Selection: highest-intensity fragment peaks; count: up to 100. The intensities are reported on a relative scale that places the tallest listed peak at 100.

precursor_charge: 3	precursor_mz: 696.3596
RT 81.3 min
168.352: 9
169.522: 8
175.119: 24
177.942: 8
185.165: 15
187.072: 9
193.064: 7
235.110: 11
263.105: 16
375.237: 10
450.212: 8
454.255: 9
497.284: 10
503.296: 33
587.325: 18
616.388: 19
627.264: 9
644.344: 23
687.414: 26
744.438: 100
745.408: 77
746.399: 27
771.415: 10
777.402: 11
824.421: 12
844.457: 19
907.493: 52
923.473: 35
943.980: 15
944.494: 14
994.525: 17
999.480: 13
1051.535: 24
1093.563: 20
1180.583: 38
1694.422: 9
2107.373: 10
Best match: VLFHPNSGAAGEYGALQTVR
How sure: confident, 99%
PTMs: none; Chemical formula: C93H143N27O28; Precursor mass error: -1.3 ppm; Backbone bonds with an ion: 11 of 19; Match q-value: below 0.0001; Protein: Arylsulfatase G (Arsg, Q3TYD4); Taxon: Mus musculus; Order not fixed by the main ion series: V1-H4, P5-A9, T18-V19
Labelled peaks: y1 = 175.119; y3 = 375.237; y4 = 503.296; y5 = 616.388; y6 = 687.414; y7 = 744.438; y8 = 907.493; y8^2 = 454.255; y10 = 1093.563; b4 = 497.284; b9 = 923.473; b10 = 994.525; b11 = 1051.535; b12 = 1180.583; b7-H2O = 777.402; a2 = 185.165; internal GE = 187.072

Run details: Sample source (organism): Mus musculus. Cleaved with trypsin. How were the spectra acquired? On Orbitrap Exploris 480, using HCD.